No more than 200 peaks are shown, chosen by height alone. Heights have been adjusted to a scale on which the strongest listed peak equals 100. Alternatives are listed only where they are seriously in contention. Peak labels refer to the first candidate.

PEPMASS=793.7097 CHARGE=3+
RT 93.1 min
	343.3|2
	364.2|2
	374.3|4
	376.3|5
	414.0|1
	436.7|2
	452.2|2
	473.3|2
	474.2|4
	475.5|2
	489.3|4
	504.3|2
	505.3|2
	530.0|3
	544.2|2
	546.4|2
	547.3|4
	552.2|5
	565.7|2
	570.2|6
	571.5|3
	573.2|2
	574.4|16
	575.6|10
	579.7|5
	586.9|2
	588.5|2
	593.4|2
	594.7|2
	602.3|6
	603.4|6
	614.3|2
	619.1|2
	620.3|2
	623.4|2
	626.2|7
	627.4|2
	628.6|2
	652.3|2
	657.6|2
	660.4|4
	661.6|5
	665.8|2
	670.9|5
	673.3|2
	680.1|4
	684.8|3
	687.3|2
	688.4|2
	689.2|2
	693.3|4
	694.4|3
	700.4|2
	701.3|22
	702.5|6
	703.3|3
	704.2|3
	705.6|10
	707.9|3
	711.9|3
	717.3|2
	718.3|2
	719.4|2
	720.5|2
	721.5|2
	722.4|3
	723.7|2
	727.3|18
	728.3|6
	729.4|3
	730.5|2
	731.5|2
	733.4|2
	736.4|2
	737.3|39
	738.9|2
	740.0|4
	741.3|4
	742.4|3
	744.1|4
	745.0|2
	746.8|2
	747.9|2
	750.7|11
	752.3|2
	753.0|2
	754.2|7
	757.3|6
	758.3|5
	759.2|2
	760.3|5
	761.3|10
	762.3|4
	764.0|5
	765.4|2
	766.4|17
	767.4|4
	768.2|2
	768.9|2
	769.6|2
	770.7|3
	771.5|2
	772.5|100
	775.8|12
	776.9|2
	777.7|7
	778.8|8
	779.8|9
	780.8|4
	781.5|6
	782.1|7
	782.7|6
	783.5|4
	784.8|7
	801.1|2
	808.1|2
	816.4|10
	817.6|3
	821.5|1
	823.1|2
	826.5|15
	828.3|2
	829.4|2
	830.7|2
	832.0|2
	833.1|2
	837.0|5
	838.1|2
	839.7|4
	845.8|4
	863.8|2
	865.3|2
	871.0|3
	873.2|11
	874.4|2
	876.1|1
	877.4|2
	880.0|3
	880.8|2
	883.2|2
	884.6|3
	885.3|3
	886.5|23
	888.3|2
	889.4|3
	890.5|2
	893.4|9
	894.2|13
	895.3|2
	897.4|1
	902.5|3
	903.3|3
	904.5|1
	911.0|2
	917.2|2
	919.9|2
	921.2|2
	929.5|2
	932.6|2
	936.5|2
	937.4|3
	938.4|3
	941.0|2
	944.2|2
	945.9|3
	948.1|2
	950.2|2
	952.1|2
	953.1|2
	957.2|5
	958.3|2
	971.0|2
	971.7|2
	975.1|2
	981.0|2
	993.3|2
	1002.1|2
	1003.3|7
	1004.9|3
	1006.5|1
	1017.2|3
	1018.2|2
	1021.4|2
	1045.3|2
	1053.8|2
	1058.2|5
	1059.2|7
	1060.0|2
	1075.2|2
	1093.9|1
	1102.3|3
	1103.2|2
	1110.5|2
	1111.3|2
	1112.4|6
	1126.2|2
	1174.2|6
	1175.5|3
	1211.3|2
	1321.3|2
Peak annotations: 626.2 = y5; 727.3 = y6 +T; 474.2 = b2 +[TMT6plex]-IM; 602.3 = b3 +Q; 701.3 = b4 +V; 816.4 = b5 +N[Deamidated]; 873.2 = b6 +G; 574.4 = a3; 826.5 = y7 or b12(2+); 627.4 = y5 iso1; 728.3 = y6 iso1
Ranking: {"[TMT6plex]-IMQVN[Deamidated]GWDM[Oxidation]TMVTHDQAR": "95%"}
Mass error: +2.2 ppm
Explained intensity: 13%
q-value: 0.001
Neutral mass: 2378.107 Da

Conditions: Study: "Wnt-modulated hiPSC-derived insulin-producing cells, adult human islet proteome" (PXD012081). Sample species: Homo sapiens. Recorded for this sample: run type: fraction series; material: hiPSC-derived pancreatic endocrine cells and adult pancreatic islets (mixed in TMT pool); extract: basic pH reversed-phase peptide fraction. Proteins were digested with trypsin. MS/MS on Orbitrap Fusion, fragmentation by CID. Fragments were measured at unit resolution, so match them within 0.5 m/z.